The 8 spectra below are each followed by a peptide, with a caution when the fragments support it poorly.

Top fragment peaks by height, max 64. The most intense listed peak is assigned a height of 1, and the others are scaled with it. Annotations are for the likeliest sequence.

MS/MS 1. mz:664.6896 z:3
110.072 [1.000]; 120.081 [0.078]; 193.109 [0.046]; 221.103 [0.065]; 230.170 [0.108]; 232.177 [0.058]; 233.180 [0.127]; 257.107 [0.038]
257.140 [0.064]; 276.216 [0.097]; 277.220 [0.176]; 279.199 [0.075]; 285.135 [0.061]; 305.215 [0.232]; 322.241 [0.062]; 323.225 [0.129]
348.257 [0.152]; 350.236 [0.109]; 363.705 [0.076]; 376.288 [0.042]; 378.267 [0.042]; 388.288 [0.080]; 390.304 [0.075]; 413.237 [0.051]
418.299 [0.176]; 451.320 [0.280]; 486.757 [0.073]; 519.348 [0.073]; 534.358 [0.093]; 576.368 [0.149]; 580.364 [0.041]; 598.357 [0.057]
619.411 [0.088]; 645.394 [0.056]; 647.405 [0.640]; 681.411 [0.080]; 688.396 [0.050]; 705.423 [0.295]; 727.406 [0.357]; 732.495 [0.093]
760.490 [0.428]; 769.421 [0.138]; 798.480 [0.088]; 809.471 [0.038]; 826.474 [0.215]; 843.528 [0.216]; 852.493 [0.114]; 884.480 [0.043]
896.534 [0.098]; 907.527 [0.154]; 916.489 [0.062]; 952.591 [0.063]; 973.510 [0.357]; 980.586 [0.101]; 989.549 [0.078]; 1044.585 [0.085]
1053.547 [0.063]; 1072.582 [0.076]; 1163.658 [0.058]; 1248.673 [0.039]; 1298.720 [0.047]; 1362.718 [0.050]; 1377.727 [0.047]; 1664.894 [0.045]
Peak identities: 451.32 is y1 +K[TMTpro]; 418.30 is b1 +[TMTpro]-L; 519.35 is b2 +T; 576.37 is b3 +G; 647.41 is b4 +A; 760.49 is b5 +I; 907.53 is b6 +M[Oxidation]; 1044.59 is b7 +H; 843.53 is b6-64; 980.59 is b7-64; 390.30 is a1; 619.41 is a4; 732.50 is a5; 110.07 is Imm-H; 305.22 is whole tag
Likeliest peptide: [TMTpro]-LTGAIM[Oxidation]HYGNM[Dioxidation]K[TMTpro], probability 85%
PTMs: a TMTpro tag on the N-terminus, oxidation on M6, dioxidation on M11 and a TMTpro tag on K12
Formula: C74[13C]14H144N18[15N]4O25S2

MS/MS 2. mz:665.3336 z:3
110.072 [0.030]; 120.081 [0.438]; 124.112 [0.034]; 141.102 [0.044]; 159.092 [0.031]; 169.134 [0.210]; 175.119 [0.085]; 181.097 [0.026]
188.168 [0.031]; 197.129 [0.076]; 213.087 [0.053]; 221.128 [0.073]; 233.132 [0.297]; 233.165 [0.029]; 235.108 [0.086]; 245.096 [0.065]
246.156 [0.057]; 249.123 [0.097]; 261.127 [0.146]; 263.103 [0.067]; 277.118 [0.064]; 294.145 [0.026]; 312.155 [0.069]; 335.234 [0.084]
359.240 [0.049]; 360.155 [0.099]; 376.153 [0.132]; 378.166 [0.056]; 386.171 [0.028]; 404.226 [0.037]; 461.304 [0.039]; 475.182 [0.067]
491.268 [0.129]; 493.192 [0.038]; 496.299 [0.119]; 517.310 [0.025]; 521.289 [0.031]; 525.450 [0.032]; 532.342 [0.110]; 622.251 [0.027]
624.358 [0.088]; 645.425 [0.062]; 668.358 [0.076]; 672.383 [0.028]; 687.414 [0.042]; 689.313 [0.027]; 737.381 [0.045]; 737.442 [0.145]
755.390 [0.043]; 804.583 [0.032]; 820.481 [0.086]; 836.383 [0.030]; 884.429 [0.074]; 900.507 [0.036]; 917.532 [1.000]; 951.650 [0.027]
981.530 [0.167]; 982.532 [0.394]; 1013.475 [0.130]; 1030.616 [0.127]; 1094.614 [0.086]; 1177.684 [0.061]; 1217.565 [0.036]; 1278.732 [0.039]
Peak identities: -
Likeliest peptide: unidentified

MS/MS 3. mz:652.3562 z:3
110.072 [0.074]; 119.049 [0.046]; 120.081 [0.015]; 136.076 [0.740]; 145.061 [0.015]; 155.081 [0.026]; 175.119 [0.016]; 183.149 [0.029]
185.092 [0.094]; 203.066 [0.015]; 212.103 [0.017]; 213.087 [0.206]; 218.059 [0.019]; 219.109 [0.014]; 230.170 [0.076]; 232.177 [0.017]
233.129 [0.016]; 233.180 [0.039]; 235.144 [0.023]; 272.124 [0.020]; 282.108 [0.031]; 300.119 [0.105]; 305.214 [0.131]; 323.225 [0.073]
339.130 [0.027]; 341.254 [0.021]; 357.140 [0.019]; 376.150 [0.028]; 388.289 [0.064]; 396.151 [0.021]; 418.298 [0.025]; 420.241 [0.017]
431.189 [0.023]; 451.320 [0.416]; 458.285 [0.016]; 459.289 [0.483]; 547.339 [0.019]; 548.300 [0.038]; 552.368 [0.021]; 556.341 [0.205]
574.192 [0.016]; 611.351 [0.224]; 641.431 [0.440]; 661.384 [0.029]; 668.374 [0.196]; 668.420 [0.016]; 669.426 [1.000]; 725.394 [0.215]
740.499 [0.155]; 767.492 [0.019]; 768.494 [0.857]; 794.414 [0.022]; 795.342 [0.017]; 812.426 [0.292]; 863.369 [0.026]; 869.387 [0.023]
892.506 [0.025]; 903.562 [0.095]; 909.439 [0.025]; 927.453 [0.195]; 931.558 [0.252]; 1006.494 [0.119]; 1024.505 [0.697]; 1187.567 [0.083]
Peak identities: 451.32 is y1 +K[TMTpro]; 611.35 is y2 +C[Carbamidomethyl]; 668.37 is y3 +G; 725.39 is y4 +G; 812.43 is y5 +S; 927.45 is y6 +D; 1024.51 is y7 +P; 1187.57 is y8 +Y; 459.29 is b2 +[TMTpro]-PG; 556.34 is b3 +P; 669.43 is b4 +I; 768.49 is b5 +V; 931.56 is b6 +Y; 794.41 is y5-18; 909.44 is y6-18; 1006.49 is y7-18; 641.43 is a4; 740.50 is a5; 903.56 is a6; 145.06 is int SG; 155.08 is int GP; 185.09 is int PD-28; 203.07 is int DS; 213.09 is int PD; 218.06 is int GC[Carbamidomethyl]; 282.11 is int PDS-18; 300.12 is int PDS; 357.14 is int PDSG; 376.15 is int YPD; 574.19 is int PDSGGC[Carbamidomethyl]; 136.08 is Imm-Y; 305.21 is whole tag
Likeliest peptide: [TMTpro]-PGPIVYPDSGGC[Carbamidomethyl]K[TMTpro], probability 99%
PTMs: a TMTpro tag on the N-terminus, carbamidomethylation on C12 and a TMTpro tag on K13
Formula: C75[13C]14H141N17[15N]4O25S
Organism: Python bivittatus

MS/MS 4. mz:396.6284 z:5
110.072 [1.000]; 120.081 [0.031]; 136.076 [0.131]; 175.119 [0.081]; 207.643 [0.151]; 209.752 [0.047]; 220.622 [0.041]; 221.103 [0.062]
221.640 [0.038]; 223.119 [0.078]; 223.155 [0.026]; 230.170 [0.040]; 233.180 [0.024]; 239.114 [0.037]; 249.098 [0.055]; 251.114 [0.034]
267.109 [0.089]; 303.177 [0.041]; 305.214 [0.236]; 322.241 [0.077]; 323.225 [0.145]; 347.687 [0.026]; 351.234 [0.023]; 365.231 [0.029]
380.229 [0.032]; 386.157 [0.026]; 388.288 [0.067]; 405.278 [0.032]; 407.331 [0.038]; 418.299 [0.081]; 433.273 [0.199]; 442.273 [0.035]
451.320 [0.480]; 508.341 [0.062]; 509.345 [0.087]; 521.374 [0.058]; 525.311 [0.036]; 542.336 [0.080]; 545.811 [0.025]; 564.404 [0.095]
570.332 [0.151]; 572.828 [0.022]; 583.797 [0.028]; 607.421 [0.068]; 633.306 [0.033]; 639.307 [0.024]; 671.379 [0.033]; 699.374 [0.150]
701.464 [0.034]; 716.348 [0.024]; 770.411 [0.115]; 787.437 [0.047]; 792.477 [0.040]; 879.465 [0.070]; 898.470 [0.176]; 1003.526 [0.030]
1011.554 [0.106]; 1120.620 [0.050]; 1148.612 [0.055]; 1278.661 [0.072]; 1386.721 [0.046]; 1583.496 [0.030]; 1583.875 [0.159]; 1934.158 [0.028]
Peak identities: 451.32 is y1 +K[TMTpro]; 564.40 is y2 +I; 701.46 is y3 +H; 351.23 is y3^2; 433.27 is b1 +[TMTpro]-Q; 570.33 is b2 +H; 699.37 is b3 +E; 770.41 is b4 +A; 898.47 is b5 +Q; 1011.55 is b6 +L; 1148.61 is b7 +H; 405.28 is a1; 542.34 is a2; 671.38 is a3; 1120.62 is a7; 239.11 is int HE-28; 249.10 is int HE-18; 267.11 is int HE; 110.07 is Imm-H; 305.21 is whole tag
Likeliest peptide: [TMTpro]-QHEAQLHEHIK[TMTpro] as its M+1 isotope, probability 99%
PTMs: a TMTpro tag on the N-terminus and a TMTpro tag on K11
Formula: C75[13C]14H142N22[15N]4O24
Organism: Python bivittatus

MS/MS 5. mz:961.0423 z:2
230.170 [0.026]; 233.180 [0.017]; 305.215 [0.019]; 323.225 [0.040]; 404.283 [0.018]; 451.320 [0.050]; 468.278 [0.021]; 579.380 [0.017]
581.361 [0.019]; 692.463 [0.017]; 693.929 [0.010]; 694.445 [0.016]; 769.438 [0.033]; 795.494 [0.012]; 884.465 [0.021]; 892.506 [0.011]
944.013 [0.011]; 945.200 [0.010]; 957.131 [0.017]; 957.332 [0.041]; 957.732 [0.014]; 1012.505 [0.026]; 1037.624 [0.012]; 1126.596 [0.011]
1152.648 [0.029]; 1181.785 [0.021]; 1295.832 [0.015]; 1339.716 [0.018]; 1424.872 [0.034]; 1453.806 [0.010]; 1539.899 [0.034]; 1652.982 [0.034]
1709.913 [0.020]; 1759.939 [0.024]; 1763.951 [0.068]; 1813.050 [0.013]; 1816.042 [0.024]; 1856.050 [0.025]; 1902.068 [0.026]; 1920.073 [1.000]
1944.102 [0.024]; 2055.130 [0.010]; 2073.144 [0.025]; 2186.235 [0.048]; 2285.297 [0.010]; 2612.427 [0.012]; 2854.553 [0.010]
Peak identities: 451.32 is y1 +K[TMTpro]; 769.44 is y5; 884.47 is y6 +N[Deamidated]; 1126.60 is y8 +IE; 1453.81 is y11 +ILT; 468.28 is b1 +[TMTpro]-Y; 581.36 is b2 +I; 694.45 is b3 +L; 795.49 is b4 +T; 1037.62 is b6 +IE; 1152.65 is b7 +N[Deamidated]; 305.22 is whole tag
Likeliest peptide: [TMTpro]-YILTIEN[Deamidated]SSGSK[TMTpro], probability 90%
PTMs: a TMTpro tag on the N-terminus, deamidation on N7 and a TMTpro tag on K12
Formula: C73[13C]14H143N15[15N]4O28
Organism: Python bivittatus

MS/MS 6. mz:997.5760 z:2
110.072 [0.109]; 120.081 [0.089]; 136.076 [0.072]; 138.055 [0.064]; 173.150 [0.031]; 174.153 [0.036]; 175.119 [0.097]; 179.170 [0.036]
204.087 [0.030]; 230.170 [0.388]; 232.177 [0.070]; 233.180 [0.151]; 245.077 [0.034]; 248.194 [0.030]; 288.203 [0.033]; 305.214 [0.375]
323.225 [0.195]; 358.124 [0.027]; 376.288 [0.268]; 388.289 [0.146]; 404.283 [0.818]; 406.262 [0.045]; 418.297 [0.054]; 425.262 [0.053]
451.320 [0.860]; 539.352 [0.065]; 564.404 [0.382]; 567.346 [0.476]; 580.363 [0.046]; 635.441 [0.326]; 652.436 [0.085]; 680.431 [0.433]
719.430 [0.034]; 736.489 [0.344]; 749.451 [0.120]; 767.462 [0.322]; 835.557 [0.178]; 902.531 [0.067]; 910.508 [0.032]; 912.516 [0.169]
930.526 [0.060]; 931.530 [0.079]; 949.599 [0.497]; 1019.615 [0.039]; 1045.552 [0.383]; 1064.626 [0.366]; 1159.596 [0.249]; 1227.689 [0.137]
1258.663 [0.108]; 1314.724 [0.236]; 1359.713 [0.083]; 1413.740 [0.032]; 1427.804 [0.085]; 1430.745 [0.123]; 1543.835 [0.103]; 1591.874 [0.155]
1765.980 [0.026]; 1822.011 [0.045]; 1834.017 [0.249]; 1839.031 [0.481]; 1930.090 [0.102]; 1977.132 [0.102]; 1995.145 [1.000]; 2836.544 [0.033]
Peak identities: 451.32 is y1 +K[TMTpro]; 564.40 is y2 +L; 635.44 is y3 +A; 736.49 is y4 +T; 835.56 is y5 +V; 949.60 is y6 +N; 1064.63 is y7 +N[Deamidated]; 1227.69 is y8 +Y; 1314.72 is y9 +S; 1427.80 is y10 +L; 404.28 is b1 +[TMTpro]-V; 567.35 is b2 +Y; 680.43 is b3 +L; 767.46 is b4 +S; 930.53 is b5 +Y; 1045.55 is b6 +N[Deamidated]; 1159.60 is b7 +N; 1258.66 is b8 +V; 1359.71 is b9 +T; 1430.75 is b10 +A; 1543.84 is b11 +L; 749.45 is b4-18; 912.52 is b5-18; 376.29 is a1; 539.35 is a2; 652.44 is a3; 902.53 is a5; 136.08 is Imm-Y; 305.21 is whole tag
Likeliest peptide: [TMTpro]-VYLSYN[Deamidated]NVTALK[TMTpro], probability 99%
PTMs: a TMTpro tag on the N-terminus, deamidation on N6 and a TMTpro tag on K12
Formula: C80[13C]14H150N16[15N]4O26
Organism: Python bivittatus

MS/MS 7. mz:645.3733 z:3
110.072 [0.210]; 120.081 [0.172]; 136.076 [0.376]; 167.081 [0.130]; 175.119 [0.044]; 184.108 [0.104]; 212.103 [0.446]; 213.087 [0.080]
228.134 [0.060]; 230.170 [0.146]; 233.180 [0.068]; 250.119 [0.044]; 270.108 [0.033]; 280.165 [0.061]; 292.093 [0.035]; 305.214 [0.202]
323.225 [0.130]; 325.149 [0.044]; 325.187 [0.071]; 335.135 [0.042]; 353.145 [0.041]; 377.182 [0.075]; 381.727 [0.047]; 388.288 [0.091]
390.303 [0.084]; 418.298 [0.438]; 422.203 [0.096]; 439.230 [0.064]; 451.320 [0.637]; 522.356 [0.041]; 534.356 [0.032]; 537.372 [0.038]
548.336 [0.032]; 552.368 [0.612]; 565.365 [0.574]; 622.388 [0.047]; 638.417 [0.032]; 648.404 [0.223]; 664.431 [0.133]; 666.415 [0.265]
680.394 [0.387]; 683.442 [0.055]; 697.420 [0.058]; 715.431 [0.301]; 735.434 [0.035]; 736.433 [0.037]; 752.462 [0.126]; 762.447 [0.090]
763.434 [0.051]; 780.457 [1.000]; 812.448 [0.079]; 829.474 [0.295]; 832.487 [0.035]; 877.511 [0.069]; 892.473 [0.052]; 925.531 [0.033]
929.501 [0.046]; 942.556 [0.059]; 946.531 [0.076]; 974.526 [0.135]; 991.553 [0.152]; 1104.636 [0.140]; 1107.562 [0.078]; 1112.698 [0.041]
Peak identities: 451.32 is y1 +K[TMTpro]; 552.37 is y2 +T; 715.43 is y3 +Y; 829.47 is y4 +N; 942.56 is y5 +L; 418.30 is b1 +[TMTpro]-L; 565.37 is b2 +F; 666.42 is b3 +T; 780.46 is b4 +N; 877.51 is b5 +P; 991.55 is b6 +N; 1104.64 is b7 +L; 534.36 is y2-18; 697.42 is y3-18; 812.45 is y4-17; 925.53 is y5-17; 648.40 is b3-18; 762.45 is b4-18; 763.43 is b4-17; 974.53 is b6-17; 390.30 is a1; 537.37 is a2; 638.42 is a3; 752.46 is a4; 184.11 is int NP-28; 212.10 is int NP; 228.13 is int NL; 325.19 is int PNL; 439.23 is int NPNL; 120.08 is Imm-F; 136.08 is Imm-Y; 305.21 is whole tag
Likeliest peptide: [TMTpro]-LFTNPNLNYTK[TMTpro] as its M+1 isotope, probability 99%
PTMs: a TMTpro tag on the N-terminus and a TMTpro tag on K11
Formula: C77[13C]14H143N17[15N]4O24

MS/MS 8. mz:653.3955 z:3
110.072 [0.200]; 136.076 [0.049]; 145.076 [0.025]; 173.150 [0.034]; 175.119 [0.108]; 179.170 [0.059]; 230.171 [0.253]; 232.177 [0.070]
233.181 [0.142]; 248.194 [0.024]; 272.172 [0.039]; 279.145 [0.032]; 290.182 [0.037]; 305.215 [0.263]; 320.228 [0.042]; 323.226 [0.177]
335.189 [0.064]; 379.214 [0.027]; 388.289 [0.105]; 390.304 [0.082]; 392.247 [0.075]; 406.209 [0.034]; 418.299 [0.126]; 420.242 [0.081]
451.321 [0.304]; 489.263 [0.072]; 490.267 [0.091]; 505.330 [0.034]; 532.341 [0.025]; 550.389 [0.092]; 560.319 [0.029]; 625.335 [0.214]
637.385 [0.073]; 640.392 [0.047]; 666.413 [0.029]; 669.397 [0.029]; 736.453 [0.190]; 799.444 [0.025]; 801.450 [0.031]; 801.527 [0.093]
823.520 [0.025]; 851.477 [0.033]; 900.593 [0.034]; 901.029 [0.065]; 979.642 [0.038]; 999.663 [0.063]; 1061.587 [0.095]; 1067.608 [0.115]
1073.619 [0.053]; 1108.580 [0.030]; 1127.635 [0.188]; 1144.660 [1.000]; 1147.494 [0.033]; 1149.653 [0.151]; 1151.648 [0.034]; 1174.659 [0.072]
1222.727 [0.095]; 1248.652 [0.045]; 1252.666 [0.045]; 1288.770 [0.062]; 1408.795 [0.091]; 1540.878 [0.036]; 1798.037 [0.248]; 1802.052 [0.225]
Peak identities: 451.32 is y1 +K[TMTpro]; 550.39 is y2 +V; 736.45 is y4 +GE; 851.48 is y5 +N[Deamidated]; 490.27 is y6^2 +Q; 1108.58 is y7 +E; 1540.88 is y8 +K[TMTpro]; 418.30 is b1 +[TMTpro]-I; 979.64 is b3 +K[TMTpro]E; 1222.73 is b5 +QN[Deamidated]; 1408.80 is b7 +GE; 390.30 is a1; 305.22 is whole tag
Likeliest peptide: [TMTpro]-IK[TMTpro]EQN[Deamidated]GEVK[TMTpro], probability 99%
PTMs: a TMTpro tag on the N-terminus, a TMTpro tag on K2, deamidation on N5 and a TMTpro tag on K9
Formula: C68[13C]21H151N15[15N]6O26
Organism: Python bivittatus

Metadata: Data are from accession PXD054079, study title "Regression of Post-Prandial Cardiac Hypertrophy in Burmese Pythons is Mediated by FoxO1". The origin of the sample is Python bivittatus. Proteins were proteolysed with trypsin. Spectra were acquired on Q Exactive HF-X. Peaks come from MaxQuant's processed lists, in which most multiply charged fragments are given as 1+.